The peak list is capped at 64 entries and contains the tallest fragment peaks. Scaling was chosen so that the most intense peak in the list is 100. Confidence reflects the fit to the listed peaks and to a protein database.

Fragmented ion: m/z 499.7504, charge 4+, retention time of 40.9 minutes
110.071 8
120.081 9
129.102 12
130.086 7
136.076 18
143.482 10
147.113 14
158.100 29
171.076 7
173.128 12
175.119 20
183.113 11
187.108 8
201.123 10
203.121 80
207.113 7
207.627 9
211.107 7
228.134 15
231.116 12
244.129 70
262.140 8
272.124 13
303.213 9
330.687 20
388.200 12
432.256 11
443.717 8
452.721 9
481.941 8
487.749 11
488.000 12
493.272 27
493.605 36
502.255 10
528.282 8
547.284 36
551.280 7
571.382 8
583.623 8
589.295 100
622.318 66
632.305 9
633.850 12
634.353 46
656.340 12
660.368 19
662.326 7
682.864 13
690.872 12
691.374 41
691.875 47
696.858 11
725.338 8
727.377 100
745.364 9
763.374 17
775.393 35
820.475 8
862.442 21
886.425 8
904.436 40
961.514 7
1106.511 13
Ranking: {"MVNYREVTVEDLDEKR": "99%"}
Modifications: none; Chemical formula: C84H138N24O30S; Precursor error: -0.3 ppm; Intensity explained: 43%; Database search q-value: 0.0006; Protein: Chromosome condensation protein dpy-27 (dpy-27, P48996); Organism: Caenorhabditis elegans; Residues whose order the peaks leave open: Y4-T8
Explained peaks: y1 +R 175.119; y2 +K 303.213; y3 +E 432.256; y4 +D 547.284; y5 +L 660.368; y5²⁺ 330.687; y6 +D 775.393; y6²⁺ 388.200; y7 +E 904.436; y7²⁺ 452.721; y8²⁺ +V 502.255; y13³⁺ 551.280; y14³⁺ +N 589.295; y15³⁺ +V 622.318; b2 +MV 231.116; y3-H2O²⁺ 207.627; y7-H2O 886.425; y7-H2O²⁺ 443.717; a2 203.121; int. VT-CO 173.128; int. VT-H2O 183.113; int. VT 201.123; immonium Y 136.076

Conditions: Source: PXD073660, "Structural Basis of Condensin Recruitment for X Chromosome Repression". The sample under study is from Caenorhabditis elegans. Recorded for this sample: treatment: BS3 cross-linking; dose: 0.5 mM BS3; extract: in-gel trypsin digest of cross-linked bands. Proteins were cut into peptides with trypsin. Mass spectrometer: Orbitrap Ascend.